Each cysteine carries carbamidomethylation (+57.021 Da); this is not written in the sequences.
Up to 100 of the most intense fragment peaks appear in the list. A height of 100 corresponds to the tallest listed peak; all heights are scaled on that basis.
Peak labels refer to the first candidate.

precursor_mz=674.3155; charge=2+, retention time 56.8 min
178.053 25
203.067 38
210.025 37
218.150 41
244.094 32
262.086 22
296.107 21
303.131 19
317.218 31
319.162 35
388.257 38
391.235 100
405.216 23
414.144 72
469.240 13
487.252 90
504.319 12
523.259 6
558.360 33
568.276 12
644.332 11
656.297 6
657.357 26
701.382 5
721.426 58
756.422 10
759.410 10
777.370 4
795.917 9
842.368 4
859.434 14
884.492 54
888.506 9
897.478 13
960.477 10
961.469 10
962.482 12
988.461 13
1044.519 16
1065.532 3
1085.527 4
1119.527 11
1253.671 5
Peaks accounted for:
- y2 +AK, 218.15
- y3 +V, 317.22
- y4 +A, 388.26
- y6 +AV, 558.36
- y7 +Y, 721.43
- y8 +Y, 884.49
- y9 +C, 1044.52
- b2 +SD, 203.07
- int. YAVA, 405.22
Best match: SDTCYYAVAVAK (99%)
Modified residues: only the fixed ones | Molecular formula: C59H90N14O20S | Precursor mass error: -0.9 ppm | Explained intensity: 33% | Bonds covered: 8 of 11 | Order not fixed by the main ion series: S1-D2, A7-V8, A11-K12

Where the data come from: Organism: Salmo salar. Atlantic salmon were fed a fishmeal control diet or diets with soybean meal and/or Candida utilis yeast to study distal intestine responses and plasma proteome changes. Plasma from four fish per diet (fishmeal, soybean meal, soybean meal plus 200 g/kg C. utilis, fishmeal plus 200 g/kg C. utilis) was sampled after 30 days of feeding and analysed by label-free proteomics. The peptides result from digestion with trypsin. The instrument was Q Exactive.